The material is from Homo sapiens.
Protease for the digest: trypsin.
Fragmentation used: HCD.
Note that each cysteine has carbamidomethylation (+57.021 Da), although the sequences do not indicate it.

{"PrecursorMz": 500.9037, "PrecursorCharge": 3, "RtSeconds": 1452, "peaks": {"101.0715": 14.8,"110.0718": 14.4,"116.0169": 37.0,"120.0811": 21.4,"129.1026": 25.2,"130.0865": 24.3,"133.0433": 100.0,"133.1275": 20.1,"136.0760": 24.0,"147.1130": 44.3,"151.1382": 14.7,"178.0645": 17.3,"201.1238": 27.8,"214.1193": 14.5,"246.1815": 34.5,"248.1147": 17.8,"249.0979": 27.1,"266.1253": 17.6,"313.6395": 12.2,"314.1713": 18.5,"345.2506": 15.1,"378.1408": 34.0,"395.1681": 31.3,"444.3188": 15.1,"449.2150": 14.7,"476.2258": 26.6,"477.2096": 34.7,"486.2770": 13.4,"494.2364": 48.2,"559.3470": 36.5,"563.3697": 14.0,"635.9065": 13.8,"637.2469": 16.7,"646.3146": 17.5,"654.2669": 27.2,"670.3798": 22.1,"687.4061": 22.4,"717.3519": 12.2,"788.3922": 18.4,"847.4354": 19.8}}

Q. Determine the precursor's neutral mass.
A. With 1.00728 as the proton mass, (m/z − 1.00728) × 3 = 1499.689 Da.

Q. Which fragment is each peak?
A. 147.1130 -> y1 +K | 246.1815 -> y2 +V | 345.2506 -> y3 +V | 444.3188 -> y4 +V | 559.3470 -> y5 +D | 687.4061 -> y6 +Q | 847.4354 -> y7 +C | 266.1253 -> b2 +QH | 395.1681 -> b3 +E | 494.2364 -> b4 +V | 654.2669 -> b5 +C | 129.1026 -> y1-H2O | 130.0865 -> y1-NH3 | 670.3798 -> y6-NH3 | 248.1147 -> b2-H2O | 249.0979 -> b2-NH3 | 378.1408 -> b3-NH3 | 476.2258 -> b4-H2O | 477.2096 -> b4-NH3 | 637.2469 -> b5-NH3 | 101.0715 -> a1 | 314.1713 -> DVV internal | 110.0718 -> imm H | 133.0433 -> imm C(cam)

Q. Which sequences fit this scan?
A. QHEVCCQDVVVK (very high, 99%)

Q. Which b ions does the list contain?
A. b2, b3, b4 and b5.

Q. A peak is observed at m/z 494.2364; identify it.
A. The peak at m/z 494.2364 is assigned to b4, which represents the first 4 residues (QHEV), charge 1+.

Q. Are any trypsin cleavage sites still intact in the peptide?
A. Missed cleavages: none.

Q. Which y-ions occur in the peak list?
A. y1, y2, y3, y4, y5, y6 and y7.